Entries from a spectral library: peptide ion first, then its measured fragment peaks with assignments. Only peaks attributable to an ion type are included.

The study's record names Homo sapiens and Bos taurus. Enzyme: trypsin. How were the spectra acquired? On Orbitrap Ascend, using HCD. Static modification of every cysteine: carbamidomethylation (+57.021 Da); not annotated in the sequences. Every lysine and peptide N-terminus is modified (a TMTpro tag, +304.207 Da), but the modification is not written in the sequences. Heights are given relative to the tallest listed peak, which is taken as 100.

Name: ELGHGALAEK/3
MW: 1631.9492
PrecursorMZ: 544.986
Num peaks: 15
305.213 12 cleaved tag
371.214 37 b4++
399.721 97 b5++
434.254 9 b1
435.240 100 b6++
451.321 39 y1
491.778 52 b7++
527.307 23 b8++
538.984 16 prec-H2O+++
580.361 42 y2
591.810 18 b9++
604.358 39 b3
651.392 62 y3
764.487 24 y4
892.536 15 y6
How sure: 99%

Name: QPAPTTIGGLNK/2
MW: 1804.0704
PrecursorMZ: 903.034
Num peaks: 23
305.211 15 cleaved tag
405.275 17 a1
433.269 100 b1
451.320 15 y1
565.354 10 y2
573.356 5 a3
601.357 30 b3
602.848 7 y9++
678.439 4 y3
686.905 10 y11++
735.464 8 y4
792.477 29 y5
799.458 3 b5
894.521 16 prec-NH3++
900.503 5 b6
905.564 8 y6
1006.606 8 y7
1013.579 7 b7
1127.625 4 b9
1204.712 39 y9
1240.689 5 b10
1354.780 8 y11-H2O
1372.807 68 y11
How sure: 99%

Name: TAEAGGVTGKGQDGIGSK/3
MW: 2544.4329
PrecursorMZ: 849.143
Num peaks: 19
406.257 29 b1
451.316 22 y1
538.344 13 y2
595.364 55 y3
606.340 21 b3
677.362 25 b4
740.925 48 b10++
765.468 100 y5
828.469 17 y11++
833.481 17 b12++
843.474 41 prec-NH3+++
880.509 19 y6
890.986 77 b13++
891.488 94 b13++ iso1
976.022 35 b15++
991.539 17 b8
1004.546 16 b16++
1065.580 28 y8
1070.586 17 y17++
How sure: 99%